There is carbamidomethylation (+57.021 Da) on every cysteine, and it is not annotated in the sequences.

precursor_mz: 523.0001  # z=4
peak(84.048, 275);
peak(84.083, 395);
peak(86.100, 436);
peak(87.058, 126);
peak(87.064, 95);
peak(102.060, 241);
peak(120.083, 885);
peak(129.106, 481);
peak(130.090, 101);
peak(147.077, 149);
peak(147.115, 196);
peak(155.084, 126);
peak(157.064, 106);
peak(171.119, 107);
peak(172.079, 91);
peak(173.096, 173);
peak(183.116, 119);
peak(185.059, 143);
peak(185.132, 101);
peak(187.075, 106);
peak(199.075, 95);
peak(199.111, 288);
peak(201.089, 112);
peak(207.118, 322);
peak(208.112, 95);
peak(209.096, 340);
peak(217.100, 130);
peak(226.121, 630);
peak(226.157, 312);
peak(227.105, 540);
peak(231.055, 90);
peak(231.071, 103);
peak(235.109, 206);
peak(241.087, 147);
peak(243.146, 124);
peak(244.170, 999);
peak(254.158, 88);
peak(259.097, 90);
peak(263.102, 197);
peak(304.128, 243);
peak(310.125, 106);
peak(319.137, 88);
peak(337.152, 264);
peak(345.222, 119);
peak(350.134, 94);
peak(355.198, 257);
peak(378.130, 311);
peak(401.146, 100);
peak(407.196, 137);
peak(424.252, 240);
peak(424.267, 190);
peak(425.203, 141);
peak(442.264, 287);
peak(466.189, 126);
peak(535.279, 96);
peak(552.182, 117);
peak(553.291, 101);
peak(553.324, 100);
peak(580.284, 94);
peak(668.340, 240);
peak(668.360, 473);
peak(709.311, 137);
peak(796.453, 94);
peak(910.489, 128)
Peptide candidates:
1. SSFDDANLAEENKPEPTPK [strong, 90%]
Formula: C89H137N23O35 | Precursor error: +3.1 ppm | Intensity explained: 36% | Backbone bonds with an ion: 6 of 18 | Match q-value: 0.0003 | Protein match: Sialidase (F7218_04965, A0A7K1P0K0) | Protein's organism: Helicobacter pylori | Precursor neutral mass: 2087.971 Da | Order not shown by the fragments: S1-E11, P14-E15, P16-T17
Assignments:
peak(84.048, 275) <n/a>;
peak(84.083, 395) <n/a>;
peak(86.100, 436) <n/a>;
peak(87.058, 126) <n/a>;
peak(87.064, 95) <n/a>;
peak(102.060, 241) <n/a>;
peak(120.083, 885) <imm. F>;
peak(129.106, 481) <n/a>;
peak(130.090, 101) <n/a>;
peak(147.077, 149) <a2>;
peak(147.115, 196) <y1>;
peak(155.084, 126) <n/a>;
peak(157.064, 106) <b2-H2O>;
peak(171.119, 107) <n/a>;
peak(172.079, 91) <n/a>;
peak(173.096, 173) <n/a>;
peak(183.116, 119) <n/a>;
peak(185.059, 143) <n/a>;
peak(185.132, 101) <n/a>;
peak(187.075, 106) <n/a>;
peak(199.075, 95) <n/a>;
peak(199.111, 288) <n/a>;
peak(201.089, 112) <n/a>;
peak(207.118, 322) <n/a>;
peak(208.112, 95) <n/a>;
peak(209.096, 340) <n/a>;
peak(217.100, 130) <n/a>;
peak(226.121, 630) <n/a>;
peak(226.157, 312) <n/a>;
peak(227.105, 540) <n/a>;
peak(231.055, 90) <n/a>;
peak(231.071, 103) <n/a>;
peak(235.109, 206) <n/a>;
peak(241.087, 147) <n/a>;
peak(243.146, 124) <n/a>;
peak(244.170, 999) <y2>;
peak(254.158, 88) <n/a>;
peak(259.097, 90) <n/a>;
peak(263.102, 197) <n/a>;
peak(304.128, 243) <b3-H2O>;
peak(310.125, 106) <n/a>;
peak(319.137, 88) <n/a>;
peak(337.152, 264) <n/a>;
peak(345.222, 119) <n/a>;
peak(350.134, 94) <internal SFD>;
peak(355.198, 257) <internal KPE>;
peak(378.130, 311) <internal FDD>;
peak(401.146, 100) <n/a>;
peak(407.196, 137) <n/a>;
peak(424.252, 240) <y4-H2O>;
peak(424.267, 190) <n/a>;
peak(425.203, 141) <internal PEPT>;
peak(442.264, 287) <y4>;
peak(466.189, 126) <n/a>;
peak(535.279, 96) <n/a>;
peak(552.182, 117) <n/a>;
peak(553.291, 101) <y5-H2O>;
peak(553.324, 100) <n/a>;
peak(580.284, 94) <n/a>;
peak(668.340, 240) <y12-NH3(2+)>;
peak(668.360, 473) <y6>;
peak(709.311, 137) <n/a>;
peak(796.453, 94) <y7>;
peak(910.489, 128) <y8>

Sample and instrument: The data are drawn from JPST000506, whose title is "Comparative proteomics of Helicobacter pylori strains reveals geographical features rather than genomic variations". Digested with trypsin.